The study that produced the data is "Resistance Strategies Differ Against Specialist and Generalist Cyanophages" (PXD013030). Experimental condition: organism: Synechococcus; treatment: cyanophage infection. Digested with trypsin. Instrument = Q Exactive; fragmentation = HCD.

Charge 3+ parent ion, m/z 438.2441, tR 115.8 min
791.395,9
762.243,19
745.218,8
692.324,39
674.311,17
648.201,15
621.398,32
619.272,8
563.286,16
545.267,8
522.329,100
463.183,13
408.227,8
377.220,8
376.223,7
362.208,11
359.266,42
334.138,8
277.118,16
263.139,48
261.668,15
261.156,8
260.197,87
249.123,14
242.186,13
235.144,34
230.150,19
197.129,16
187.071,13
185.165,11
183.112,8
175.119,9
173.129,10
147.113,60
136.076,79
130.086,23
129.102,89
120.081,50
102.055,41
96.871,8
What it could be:
1. TKFEGEVYVLK (confident, 99%)
Calculated monoisotopic mass: 1311.7075 Da
Explained intensity: 88%
Cleavages seen: 8 of 10
Neutral mass: 1311.710 Da
Labelled peaks:
y1 147.11
y2 260.20
y3 359.27
y4 522.33
y4++ 261.67
y5 621.40
b2 230.15
b3 377.22
b5 563.29
b6 692.32
b7 791.40
y1-H2O 129.10
y1-NH3 130.09
y2-H2O 242.19
b5-H2O 545.27
b6-H2O 674.31
internal EG 187.07
internal VY-CO 235.14
internal FE-CO 249.12
internal VY 263.14
internal FE 277.12
internal FEG 334.14
internal VYV 362.21
internal YVL 376.22
internal FEGE 463.18
immonium E 102.06
immonium F 120.08
immonium Y 136.08